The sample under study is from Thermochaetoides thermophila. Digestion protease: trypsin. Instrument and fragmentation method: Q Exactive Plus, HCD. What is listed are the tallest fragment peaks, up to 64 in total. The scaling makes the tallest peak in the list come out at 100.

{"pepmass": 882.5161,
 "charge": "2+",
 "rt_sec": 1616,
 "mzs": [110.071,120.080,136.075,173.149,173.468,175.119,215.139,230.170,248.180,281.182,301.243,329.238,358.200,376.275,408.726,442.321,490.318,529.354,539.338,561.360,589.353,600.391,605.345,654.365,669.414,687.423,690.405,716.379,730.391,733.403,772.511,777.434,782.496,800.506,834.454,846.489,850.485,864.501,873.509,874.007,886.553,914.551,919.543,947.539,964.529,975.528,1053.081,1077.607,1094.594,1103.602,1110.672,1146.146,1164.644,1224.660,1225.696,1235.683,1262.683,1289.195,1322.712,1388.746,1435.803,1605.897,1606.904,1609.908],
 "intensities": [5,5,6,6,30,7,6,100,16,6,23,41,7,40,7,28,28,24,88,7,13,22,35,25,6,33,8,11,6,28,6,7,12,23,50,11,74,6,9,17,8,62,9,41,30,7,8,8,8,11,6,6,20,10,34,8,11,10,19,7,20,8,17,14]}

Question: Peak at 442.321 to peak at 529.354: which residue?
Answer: The gap amounts to 87.033; the matching residue is serine (S) at residue mass 87.032.

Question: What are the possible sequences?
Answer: [TMT6plex]-VLSASLNPVDYK[TMT6plex] (0.99)

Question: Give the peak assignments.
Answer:
imm. Y 136.08
tag ion 230.17
a1 301.24
b1 329.24
y1 376.28
b2 442.32
b3 529.35
y2 539.34
b4 600.39
y3 654.37
b5-H2O 669.41
b5 687.42
a6 772.51
b6-H2O 782.50
b6 800.51
y5 850.49
precursor-H2O++ 873.51
precursor-NH3++ 874.01
a7 886.55
b7 914.55
y6 964.53
y7 1077.61
b9 1110.67
y8 1164.64
b10 1225.70
y9 1235.68
y10 1322.71
y11 1435.80

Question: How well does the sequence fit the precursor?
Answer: Referenced to the computed m/z of 882.5190, the error is -3.3 ppm.

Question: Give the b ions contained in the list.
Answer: b1, b2, b3, b4, b5, b6, b7, b9 and b10.

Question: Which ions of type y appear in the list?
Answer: y1, y2, y3, y5, y6, y7, y8, y9, y10 and y11.

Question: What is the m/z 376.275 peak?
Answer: The ion y1 accounts for m/z 376.275: the last residue (K), charge 1+.